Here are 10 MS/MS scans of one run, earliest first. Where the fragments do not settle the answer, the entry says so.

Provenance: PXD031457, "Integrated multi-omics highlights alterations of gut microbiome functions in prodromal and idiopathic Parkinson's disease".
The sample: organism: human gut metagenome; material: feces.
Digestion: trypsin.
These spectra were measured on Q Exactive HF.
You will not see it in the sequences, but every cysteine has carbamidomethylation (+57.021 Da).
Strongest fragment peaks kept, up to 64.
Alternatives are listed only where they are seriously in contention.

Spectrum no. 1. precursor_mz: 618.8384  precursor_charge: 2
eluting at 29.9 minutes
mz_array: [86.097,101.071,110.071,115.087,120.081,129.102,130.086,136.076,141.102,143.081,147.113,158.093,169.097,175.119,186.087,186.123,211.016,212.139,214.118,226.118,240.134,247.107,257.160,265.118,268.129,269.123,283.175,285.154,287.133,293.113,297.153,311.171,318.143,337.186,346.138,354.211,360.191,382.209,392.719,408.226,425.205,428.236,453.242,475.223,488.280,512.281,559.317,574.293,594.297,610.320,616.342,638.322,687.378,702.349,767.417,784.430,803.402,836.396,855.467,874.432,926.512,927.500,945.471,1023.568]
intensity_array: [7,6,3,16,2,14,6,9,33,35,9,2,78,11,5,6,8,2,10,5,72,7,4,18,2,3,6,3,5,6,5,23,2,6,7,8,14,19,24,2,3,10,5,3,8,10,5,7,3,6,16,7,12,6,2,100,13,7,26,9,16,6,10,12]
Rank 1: unknown

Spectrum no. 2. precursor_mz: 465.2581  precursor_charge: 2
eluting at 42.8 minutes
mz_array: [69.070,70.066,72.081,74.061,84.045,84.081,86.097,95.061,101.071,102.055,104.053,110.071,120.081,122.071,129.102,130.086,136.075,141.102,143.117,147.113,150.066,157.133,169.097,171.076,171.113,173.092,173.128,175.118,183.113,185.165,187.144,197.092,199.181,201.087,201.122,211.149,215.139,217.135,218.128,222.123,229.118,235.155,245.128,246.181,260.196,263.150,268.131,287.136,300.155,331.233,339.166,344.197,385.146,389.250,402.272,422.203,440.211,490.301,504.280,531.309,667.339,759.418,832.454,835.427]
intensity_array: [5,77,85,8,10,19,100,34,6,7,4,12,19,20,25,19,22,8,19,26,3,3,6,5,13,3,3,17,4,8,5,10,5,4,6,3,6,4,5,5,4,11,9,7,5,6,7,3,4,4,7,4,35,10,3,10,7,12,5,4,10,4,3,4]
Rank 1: unassigned

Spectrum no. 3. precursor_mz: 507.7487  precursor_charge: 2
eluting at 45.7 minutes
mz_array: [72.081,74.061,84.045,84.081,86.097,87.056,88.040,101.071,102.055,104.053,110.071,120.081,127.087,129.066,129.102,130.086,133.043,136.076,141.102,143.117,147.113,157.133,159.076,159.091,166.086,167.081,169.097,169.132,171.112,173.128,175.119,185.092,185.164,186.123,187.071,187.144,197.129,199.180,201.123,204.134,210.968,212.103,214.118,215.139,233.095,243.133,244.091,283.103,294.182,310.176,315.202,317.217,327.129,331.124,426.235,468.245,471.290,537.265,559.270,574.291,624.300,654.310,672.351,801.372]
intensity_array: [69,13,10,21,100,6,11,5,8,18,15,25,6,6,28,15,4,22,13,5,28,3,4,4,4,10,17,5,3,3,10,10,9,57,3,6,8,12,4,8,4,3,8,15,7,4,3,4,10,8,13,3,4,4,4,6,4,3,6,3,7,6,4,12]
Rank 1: NVFGESAYK
Chance of being right: 0.75
Also possible: none found
Ions assigned: 147.113 -> y1, 310.176 -> y2, 468.245 -> y4, 654.310 -> y6, 801.372 -> y7, 214.118 -> b2, 129.102 -> y1-H2O, 130.086 -> y1-NH3, 87.056 -> a1, 186.123 -> a2, 72.081 -> Imm-V, 84.045 -> Imm-E-H2O, 84.081 -> Imm-K-NH3, 102.055 -> Imm-E, 120.081 -> Imm-F, 136.076 -> Imm-Y

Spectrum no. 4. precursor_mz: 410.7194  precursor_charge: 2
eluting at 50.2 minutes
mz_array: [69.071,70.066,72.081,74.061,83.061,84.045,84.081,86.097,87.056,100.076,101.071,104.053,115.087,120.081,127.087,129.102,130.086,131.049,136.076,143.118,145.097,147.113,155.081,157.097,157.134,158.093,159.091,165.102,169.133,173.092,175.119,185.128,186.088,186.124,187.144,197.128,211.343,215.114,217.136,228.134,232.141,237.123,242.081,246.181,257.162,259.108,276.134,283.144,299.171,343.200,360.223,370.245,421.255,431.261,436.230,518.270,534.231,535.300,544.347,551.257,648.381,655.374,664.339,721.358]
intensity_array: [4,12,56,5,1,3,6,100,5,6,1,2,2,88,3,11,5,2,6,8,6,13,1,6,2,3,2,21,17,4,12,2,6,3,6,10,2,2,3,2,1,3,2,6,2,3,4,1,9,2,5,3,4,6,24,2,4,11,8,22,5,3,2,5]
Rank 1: no peptide assigned

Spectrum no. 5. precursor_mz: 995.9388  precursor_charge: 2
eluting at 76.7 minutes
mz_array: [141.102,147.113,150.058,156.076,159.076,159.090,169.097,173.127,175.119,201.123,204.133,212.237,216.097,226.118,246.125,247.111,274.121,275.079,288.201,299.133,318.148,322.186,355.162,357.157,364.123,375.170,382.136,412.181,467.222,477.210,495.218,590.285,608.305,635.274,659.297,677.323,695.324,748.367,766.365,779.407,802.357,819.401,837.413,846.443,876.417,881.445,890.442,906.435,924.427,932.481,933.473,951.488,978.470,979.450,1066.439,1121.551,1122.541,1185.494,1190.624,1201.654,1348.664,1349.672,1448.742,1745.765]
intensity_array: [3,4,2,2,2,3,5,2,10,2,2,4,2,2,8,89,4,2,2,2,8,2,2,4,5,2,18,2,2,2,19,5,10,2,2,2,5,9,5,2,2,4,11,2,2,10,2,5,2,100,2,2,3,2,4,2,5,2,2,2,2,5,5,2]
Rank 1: no reliable match

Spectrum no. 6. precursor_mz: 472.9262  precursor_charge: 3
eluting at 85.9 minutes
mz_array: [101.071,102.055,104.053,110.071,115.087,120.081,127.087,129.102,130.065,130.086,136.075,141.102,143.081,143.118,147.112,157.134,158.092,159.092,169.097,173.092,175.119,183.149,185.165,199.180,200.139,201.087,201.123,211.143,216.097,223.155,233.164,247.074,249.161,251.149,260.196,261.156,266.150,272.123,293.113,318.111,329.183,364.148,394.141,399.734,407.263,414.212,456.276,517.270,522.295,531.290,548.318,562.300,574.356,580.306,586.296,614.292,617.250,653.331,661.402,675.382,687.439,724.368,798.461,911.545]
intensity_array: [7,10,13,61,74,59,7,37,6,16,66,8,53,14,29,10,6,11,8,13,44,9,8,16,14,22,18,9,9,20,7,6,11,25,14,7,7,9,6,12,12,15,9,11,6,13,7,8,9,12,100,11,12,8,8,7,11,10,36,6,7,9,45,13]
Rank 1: YHGAGMIISQLVK
Chance of being right: 0.75
Also possible: none found
Ions assigned: 147.112 -> y1, 574.356 -> y5, 687.439 -> y6, 617.250 -> b6, 586.296 -> b11^2+, 129.102 -> y1-H2O, 130.086 -> y1-NH3, 101.071 -> Imm-Q, 104.053 -> Imm-M, 110.071 -> Imm-H, 136.075 -> Imm-Y

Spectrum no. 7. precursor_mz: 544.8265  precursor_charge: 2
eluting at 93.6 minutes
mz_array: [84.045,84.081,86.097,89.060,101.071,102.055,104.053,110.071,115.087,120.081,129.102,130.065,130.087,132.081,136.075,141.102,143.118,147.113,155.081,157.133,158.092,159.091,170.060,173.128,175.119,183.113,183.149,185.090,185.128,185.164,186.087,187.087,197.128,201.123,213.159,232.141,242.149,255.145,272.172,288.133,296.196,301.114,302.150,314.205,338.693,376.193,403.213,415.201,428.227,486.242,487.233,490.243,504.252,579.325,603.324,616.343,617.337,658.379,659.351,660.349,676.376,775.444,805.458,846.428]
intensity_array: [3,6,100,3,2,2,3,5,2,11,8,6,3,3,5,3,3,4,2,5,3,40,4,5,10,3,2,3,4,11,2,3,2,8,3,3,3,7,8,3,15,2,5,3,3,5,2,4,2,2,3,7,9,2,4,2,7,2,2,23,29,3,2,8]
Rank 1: ISLVPGFISR
Chance of being right: 0.70
Also possible: none found
Ions assigned: 175.119 -> y1, 579.325 -> y5, 676.376 -> y6, 338.693 -> y6^2+, 775.444 -> y7, 201.123 -> b2, 314.205 -> b3, 158.092 -> y1-NH3, 659.351 -> y6-NH3, 183.113 -> b2-H2O, 296.196 -> b3-H2O, 173.128 -> a2, 155.081 -> PG internal, 185.164 -> LV-CO internal, 197.128 -> VP internal, 213.159 -> LV internal, 302.150 -> PGF internal, 86.097 -> Imm-L/I, 120.081 -> Imm-F

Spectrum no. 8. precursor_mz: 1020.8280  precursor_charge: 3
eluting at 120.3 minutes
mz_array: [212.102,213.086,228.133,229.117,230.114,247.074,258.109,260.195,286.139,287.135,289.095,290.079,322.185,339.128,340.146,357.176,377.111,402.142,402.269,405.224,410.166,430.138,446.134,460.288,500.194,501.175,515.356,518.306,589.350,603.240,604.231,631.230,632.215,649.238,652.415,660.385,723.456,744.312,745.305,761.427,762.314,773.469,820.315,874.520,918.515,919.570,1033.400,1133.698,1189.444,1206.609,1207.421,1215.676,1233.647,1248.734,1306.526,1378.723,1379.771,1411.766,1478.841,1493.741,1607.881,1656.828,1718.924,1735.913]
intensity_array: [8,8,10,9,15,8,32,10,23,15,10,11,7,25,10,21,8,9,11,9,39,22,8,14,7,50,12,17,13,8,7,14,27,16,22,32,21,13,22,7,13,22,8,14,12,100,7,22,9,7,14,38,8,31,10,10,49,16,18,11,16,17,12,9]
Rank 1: unassigned

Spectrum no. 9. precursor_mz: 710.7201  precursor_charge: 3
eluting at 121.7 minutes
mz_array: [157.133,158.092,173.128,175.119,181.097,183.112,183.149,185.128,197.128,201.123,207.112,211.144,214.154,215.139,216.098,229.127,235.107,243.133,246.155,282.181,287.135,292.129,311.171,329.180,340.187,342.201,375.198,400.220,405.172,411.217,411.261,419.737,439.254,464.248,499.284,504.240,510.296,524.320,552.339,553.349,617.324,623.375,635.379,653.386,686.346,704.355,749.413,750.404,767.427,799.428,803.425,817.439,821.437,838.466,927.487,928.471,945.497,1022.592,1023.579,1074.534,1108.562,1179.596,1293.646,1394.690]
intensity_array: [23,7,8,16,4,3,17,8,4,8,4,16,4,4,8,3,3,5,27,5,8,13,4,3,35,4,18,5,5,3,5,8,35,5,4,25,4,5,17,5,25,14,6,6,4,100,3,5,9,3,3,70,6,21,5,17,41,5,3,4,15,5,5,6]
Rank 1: no reliable match

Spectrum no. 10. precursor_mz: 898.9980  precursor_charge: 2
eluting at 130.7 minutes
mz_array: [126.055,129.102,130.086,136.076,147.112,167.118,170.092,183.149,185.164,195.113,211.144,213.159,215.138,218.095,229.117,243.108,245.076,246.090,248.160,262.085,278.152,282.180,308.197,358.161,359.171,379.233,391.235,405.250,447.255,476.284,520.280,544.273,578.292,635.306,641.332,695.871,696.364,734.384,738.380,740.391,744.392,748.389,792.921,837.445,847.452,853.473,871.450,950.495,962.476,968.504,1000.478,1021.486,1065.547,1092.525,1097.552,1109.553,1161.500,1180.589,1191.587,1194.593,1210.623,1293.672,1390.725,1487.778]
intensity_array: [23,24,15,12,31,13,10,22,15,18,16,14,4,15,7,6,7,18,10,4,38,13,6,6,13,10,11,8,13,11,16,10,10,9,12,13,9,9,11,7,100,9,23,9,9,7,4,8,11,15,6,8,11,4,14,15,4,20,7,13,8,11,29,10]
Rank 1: no confident match